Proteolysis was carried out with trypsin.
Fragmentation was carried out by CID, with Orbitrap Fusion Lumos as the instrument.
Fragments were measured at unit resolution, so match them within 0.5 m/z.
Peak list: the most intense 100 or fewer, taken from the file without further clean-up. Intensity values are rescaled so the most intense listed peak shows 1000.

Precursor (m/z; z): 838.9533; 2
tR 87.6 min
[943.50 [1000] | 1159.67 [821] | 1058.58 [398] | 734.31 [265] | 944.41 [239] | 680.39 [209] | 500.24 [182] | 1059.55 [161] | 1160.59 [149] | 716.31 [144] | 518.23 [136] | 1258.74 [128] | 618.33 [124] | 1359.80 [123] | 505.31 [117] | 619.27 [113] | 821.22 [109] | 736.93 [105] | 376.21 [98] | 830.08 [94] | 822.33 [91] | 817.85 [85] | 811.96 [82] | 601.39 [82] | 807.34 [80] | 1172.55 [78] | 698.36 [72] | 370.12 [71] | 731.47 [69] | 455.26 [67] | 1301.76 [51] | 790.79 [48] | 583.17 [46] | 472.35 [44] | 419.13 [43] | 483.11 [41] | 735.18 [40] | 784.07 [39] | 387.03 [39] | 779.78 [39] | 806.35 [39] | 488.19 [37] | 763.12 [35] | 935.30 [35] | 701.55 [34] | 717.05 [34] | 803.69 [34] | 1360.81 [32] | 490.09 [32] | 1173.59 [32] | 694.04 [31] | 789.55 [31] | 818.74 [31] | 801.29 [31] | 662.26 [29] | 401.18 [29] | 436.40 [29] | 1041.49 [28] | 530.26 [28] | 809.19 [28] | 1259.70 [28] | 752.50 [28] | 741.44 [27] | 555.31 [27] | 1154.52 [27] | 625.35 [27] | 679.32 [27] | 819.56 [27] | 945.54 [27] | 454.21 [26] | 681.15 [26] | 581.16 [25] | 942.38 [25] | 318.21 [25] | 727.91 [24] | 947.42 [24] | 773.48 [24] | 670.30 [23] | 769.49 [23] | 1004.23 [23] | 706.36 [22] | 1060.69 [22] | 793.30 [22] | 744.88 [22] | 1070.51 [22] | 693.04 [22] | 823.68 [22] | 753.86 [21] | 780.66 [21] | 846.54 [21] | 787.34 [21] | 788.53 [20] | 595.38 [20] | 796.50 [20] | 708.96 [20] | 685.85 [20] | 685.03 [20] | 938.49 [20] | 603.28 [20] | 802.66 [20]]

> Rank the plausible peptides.
GM(+15.99)ITVTDPDLIEK(+229.16) [high]

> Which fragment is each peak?
y6 at 943.50, y8 at 1159.67, y7 at 1058.58, b7 at 734.31, y6 isotope at 944.41, y10++ at 680.39, b5-H2O at 500.24, y8 isotope at 1160.59, b7-H2O at 716.31, b5 at 518.23, y9 at 1258.74, y3 at 618.33, y10 at 1359.80, y2 at 505.31, y11++ at 736.93, y1 at 376.21, prec-H2O++ at 830.08, y3-NH3 at 601.39, b11 at 1172.55, y4 at 731.47, b12 at 1301.76, b4 at 419.13, b7 isotope at 735.18, y10 isotope at 1360.81, b11 isotope at 1173.59, b4-H2O at 401.18, y9 isotope at 1259.70, b11-H2O at 1154.52, b3 at 318.21, a7 at 706.36, y5 at 846.54

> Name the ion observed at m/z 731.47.
The signal at m/z 731.47 corresponds to y4, namely the last 4 residues (LIEK), charge 1+.

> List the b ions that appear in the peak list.
b3, b4, b5, b7, b11 and b12.